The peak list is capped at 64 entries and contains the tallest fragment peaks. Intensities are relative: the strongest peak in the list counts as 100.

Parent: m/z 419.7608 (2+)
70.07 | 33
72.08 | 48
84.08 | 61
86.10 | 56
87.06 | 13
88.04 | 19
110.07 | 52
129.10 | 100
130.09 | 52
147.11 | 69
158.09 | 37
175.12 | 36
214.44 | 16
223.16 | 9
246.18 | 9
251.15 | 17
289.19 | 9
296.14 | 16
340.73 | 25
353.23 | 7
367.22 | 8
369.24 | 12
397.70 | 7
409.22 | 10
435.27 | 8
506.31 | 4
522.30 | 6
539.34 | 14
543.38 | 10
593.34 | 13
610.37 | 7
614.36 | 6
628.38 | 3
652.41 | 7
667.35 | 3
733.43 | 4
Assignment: TGHIIAVK, probability 99%
Modifications: none; Formula: C38H67N11O10; Error: -0.2 ppm; Matched intensity: 71%; From protein: Dual specificity mitogen-activated protein kinase kinase 7 (Map2k7, Q8CE90); Protein positions: 158-165; Residues the ladder does not order: none
Assigned peaks:
70.07 | 33 ?
72.08 | 48 Imm-V
84.08 | 61 Imm-K-NH3
86.10 | 56 Imm-L/I
87.06 | 13 ?
88.04 | 19 ?
110.07 | 52 Imm-H
129.10 | 100 y1-H2O
130.09 | 52 y1-NH3
147.11 | 69 y1
158.09 | 37 ?
175.12 | 36 ?
214.44 | 16 ?
223.16 | 9 internal HI-CO
246.18 | 9 y2
251.15 | 17 internal HI
289.19 | 9 ?
296.14 | 16 b3
340.73 | 25 y6 2+
353.23 | 7 ?
367.22 | 8 ?
369.24 | 12 y7 2+
397.70 | 7 ?
409.22 | 10 b4
435.27 | 8 internal HIIA
506.31 | 4 ?
522.30 | 6 b5
539.34 | 14 ?
543.38 | 10 y5
593.34 | 13 b6
610.37 | 7 ?
614.36 | 6 ?
628.38 | 3 ?
652.41 | 7 ?
667.35 | 3 ?
733.43 | 4 ?

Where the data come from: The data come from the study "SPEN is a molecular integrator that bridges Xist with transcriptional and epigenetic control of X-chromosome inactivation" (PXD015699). The material is from Mus musculus. The proteins were cleaved with trypsin. Data were collected with HCD fragmentation on Q Exactive HF-X.